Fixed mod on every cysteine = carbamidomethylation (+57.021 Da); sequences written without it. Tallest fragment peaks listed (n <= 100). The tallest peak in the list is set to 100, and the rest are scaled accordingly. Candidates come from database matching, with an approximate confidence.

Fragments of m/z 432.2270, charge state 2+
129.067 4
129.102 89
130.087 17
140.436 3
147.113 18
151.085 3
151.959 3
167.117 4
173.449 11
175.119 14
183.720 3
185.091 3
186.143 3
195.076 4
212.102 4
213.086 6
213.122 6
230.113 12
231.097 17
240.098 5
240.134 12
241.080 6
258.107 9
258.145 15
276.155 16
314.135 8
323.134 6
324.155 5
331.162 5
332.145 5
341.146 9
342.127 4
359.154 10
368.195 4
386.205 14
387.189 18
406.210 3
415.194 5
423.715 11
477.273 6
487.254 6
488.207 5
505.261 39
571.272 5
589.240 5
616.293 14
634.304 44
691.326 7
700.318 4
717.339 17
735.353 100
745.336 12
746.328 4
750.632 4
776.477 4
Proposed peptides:
#1 KTETQEK, firm
Modifications: none
Precursor error: -0.2 ppm
Intensity explained: 77%
Order taken from the database: T4-Q5
Ions assigned:
y1-H2O	129.102
y1-NH3	130.087
y1	147.113
internal TQ-H2O	212.102
internal TE-H2O	213.086
b2-NH3	213.122
internal TQ	230.113
internal TE	231.097
internal QE-H2O	240.098
internal QE	258.107
y2-H2O	258.145
y2	276.155
internal TET-H2O	314.135
internal TET	332.145
internal ETQ-H2O	341.146
internal ETQ	359.154
y3-H2O	386.205
y3-NH3	387.189
precursor-NH3++	423.715
y4-H2O	487.254
y4	505.261
b5-NH3	571.272
y5-H2O	616.293
y5	634.304
b6-NH3	700.318
b6	717.339
y6	735.353

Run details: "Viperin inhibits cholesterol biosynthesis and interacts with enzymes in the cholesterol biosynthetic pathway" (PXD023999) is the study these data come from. The specimen is from Homo sapiens. Conditions of this sample: strain: HEK293T; material: cells; genotype: 3x-FLAG empty vector; treatment: anti-FLAG pull-down; extract: anti-FLAG immunoprecipitation. The protease used was trypsin. Setup: Orbitrap Fusion, HCD.